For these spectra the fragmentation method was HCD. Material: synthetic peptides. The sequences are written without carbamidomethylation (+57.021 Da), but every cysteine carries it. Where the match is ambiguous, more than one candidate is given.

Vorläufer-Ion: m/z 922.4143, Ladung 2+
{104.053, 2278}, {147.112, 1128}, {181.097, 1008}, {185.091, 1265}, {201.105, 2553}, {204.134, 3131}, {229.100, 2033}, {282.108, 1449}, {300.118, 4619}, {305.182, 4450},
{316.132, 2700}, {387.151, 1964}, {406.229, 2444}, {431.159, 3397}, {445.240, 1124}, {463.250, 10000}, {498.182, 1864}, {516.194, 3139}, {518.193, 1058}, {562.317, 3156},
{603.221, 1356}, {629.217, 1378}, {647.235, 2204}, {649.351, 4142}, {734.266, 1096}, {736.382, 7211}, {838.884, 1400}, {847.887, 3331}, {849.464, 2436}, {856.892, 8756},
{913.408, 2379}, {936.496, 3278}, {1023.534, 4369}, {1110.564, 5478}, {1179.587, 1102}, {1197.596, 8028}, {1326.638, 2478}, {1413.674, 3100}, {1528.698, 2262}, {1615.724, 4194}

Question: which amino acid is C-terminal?
It is lysine (K).

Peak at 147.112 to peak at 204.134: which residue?
Taking the difference yields 57.022, in agreement with glycine (G), residue mass 57.021.

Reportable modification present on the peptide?
No, nothing to report.

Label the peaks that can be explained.
y1 +K at 147.11 | y2 +G at 204.13 | y3 +T at 305.18 | y4 +T at 406.23 | y5 +G at 463.25 | y6 +V at 562.32 | y7 +S at 649.35 | y8 +S at 736.38 | y9 +L at 849.46 | y10 +S at 936.50 | y11 +S at 1023.53 | y12 +S at 1110.56 | y13 +S at 1197.60 | y14 +E at 1326.64 | y15 +S at 1413.67 | y16 +D at 1528.70 | y17 +S at 1615.72 | y18^2 +P at 856.89 | b2 +MP at 229.10 | b3 +S at 316.13 | b4 +D at 431.16 | b5 +S at 518.19 | b6 +E at 647.24 | b7 +S at 734.27 | y5-18 at 445.24 | y13-18 at 1179.59 | y18-18^2 at 847.89 | b6-18 at 629.22 | a2 at 201.11 | precursor-18^2 at 913.41 | int. PS at 185.09 | int. PSD-18 at 282.11 | int. PSD at 300.12 | int. PSDS at 387.15 | int. PSDSE at 516.19 | int. PSDSES at 603.22 | Imm-M at 104.05

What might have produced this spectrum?
1. MPSDSESSSSLSSVGTTGK (0.99)

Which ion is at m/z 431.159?
For m/z 431.159, the assignment is b4: the first 4 residues (MPSD), charge 1+.

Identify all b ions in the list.
b2, b3, b4, b5, b6 and b7.